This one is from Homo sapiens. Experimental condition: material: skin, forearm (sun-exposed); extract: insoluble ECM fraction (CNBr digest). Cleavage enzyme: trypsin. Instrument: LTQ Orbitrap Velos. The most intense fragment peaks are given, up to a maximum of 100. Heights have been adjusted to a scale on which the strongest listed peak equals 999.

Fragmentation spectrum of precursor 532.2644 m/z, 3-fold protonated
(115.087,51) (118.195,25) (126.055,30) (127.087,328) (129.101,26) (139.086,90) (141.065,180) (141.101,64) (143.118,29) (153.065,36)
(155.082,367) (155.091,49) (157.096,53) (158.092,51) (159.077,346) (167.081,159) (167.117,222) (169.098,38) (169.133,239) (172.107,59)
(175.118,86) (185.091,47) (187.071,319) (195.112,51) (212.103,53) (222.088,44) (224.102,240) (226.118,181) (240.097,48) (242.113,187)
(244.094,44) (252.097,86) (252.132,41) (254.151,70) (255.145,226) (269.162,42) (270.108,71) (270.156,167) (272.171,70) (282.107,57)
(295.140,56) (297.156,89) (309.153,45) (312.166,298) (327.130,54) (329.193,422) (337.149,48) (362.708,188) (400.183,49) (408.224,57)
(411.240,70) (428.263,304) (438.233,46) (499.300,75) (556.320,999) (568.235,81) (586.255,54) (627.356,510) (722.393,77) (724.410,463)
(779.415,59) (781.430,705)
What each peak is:
* 175.118 = y1
* 272.171 = y2
* 329.193 = y3
* 428.263 = y4
* 499.300 = y5
* 556.320 = y6
* 627.356 = y7
* 724.410 = y8
* 362.708 = y8++
* 781.430 = y9
* 187.071 = b2
* 158.092 = y1-NH3
* 255.145 = y2-NH3
* 312.166 = y3-NH3
* 411.240 = y4-NH3
* 270.108 = b3-H2O
* 327.130 = b4-H2O
* 159.077 = a2
* 127.087 = int. GP-CO
* 129.101 = int. VG-CO
* 141.101 = int. PA-CO
* 155.082 = int. GP
* 157.096 = int. VG
* 169.098 = int. PA
* 226.118 = int. GPA
* 254.151 = int. VGP
* 297.156 = int. PAGA
* 438.233 = int. P(ox)VGPA
Plausible peptides:
1. GETGP(ox)SGP(ox)VGPAGAVGPR, probability 0.50
Precursor neutral mass: 1593.771 Da